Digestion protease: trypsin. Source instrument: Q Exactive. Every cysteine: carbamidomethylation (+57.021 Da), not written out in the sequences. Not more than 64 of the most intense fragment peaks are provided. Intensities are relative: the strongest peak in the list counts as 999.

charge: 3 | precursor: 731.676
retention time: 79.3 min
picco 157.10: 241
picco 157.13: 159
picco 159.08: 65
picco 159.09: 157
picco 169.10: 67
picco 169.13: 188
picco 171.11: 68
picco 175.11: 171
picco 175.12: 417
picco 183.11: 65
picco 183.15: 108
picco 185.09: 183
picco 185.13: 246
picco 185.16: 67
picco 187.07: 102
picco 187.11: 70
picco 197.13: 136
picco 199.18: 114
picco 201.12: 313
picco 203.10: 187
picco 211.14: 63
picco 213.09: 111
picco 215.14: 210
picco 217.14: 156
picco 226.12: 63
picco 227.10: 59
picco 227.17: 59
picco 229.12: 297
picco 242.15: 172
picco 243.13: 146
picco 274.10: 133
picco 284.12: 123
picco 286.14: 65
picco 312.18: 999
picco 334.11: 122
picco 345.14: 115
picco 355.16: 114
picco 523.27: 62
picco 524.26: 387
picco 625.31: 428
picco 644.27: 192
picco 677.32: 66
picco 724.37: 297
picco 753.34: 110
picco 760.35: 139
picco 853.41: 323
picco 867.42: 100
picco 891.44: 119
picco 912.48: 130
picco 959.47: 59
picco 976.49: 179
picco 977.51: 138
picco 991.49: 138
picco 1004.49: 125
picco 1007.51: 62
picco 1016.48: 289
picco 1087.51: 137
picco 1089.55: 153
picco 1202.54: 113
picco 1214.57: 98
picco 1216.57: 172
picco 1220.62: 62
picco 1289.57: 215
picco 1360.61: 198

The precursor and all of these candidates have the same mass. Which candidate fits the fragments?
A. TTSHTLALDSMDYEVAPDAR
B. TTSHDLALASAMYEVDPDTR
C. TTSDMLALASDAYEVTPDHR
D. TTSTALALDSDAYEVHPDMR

Result: C, TTSDMLALASDAYEVTPDHR. For the b and y ions, the match counts are 2 for A, 2 for B, 13 for C and 2 for D.

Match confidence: almost certain
Marked peaks: 175.12 (y1) | 312.18 (y2) | 524.26 (y4) | 625.31 (y5) | 724.37 (y6) | 853.41 (y7) | 1016.48 (y8) | 1087.51 (y9) | 1202.54 (y10) | 1289.57 (y11) | 1360.61 (y12) | 203.10 (b2) | 991.49 (b10) | 185.09 (b2-H2O) | 175.11 (a2) | 157.13 (int LA-CO) | 159.08 (int AS) | 183.11 (int VT-H2O) | 185.13 (int LA) | 187.07 (int DA) | 201.12 (int VT) | 213.09 (int PD) | 229.12 (int EV) | 274.10 (int ASD) | 334.11 (int SDM) | 345.14 (int ASDA)